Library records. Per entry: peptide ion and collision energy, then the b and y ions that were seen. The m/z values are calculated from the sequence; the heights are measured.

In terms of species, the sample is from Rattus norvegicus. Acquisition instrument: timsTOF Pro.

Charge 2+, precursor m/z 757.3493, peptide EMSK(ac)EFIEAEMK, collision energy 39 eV
<peaks>
261.090 | 19% b2
278.153 | 73% y2
407.196 | 26% y3
478.233 | 53% y4
607.276 | 45% y5
647.271 | 31% b5
720.360 | 26% y6
794.339 | 39% b6
867.428 | 100% y7
907.423 | 34% b7
996.471 | 78% y8
1166.576 | 27% y9
1253.608 | 25% y10
</peaks>

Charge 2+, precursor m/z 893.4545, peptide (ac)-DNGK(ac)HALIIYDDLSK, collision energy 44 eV
<peaks>
234.145 | 50% y2
347.229 | 100% y3
462.256 | 45% y4
499.215 | 39% b4
577.283 | 27% y5
636.274 | 25% b5
707.311 | 30% b6
740.346 | 27% y6
820.395 | 42% b7
853.430 | 41% y7
933.479 | 30% b8
966.514 | 23% y8
1046.563 | 21% b9
1079.598 | 36% y9
1150.635 | 17% y10
1287.694 | 30% y11
1324.653 | 17% b11
</peaks>

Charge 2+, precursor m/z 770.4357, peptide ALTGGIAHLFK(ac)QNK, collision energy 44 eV
<peaks>
261.156 | 69% y2
286.176 | 53% b3
389.214 | 94% y3
400.219 | 60% b5
513.303 | 58% b6
559.320 | 57% y4
584.340 | 50% b7
706.388 | 41% y5
721.399 | 58% b8
819.472 | 61% y6
834.483 | 36% b9
956.531 | 47% y7
981.552 | 30% b10
1027.568 | 100% y8
1140.652 | 47% y9
1151.657 | 38% b11
1197.674 | 25% y10
1254.695 | 22% y11
1279.716 | 44% b12
1355.743 | 14% y12
1393.759 | 15% b13
</peaks>

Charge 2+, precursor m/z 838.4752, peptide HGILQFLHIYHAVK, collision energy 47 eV
<peaks>
246.181 | 47% y2
308.172 | 59% b3
317.218 | 49% y3
421.256 | 66% b4
454.277 | 44% y4
549.314 | 39% b5
617.341 | 100% y5
696.383 | 65% b6
730.425 | 36% y6
809.467 | 58% b7
867.484 | 43% y7
946.526 | 36% b8
980.568 | 69% y8
1059.610 | 50% b9
1127.636 | 24% y9
1222.673 | 60% b10
1255.695 | 27% y10
1359.732 | 67% b11
1368.779 | 9% y11
1481.863 | 11% y12
</peaks>

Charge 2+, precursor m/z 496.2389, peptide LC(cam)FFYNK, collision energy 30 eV
<peaks>
261.156 | 87% y2
274.122 | 54% b2
421.190 | 70% b3
424.219 | 100% y3
568.259 | 60% b4
571.287 | 57% y4
718.356 | 69% y5
878.387 | 42% y6
</peaks>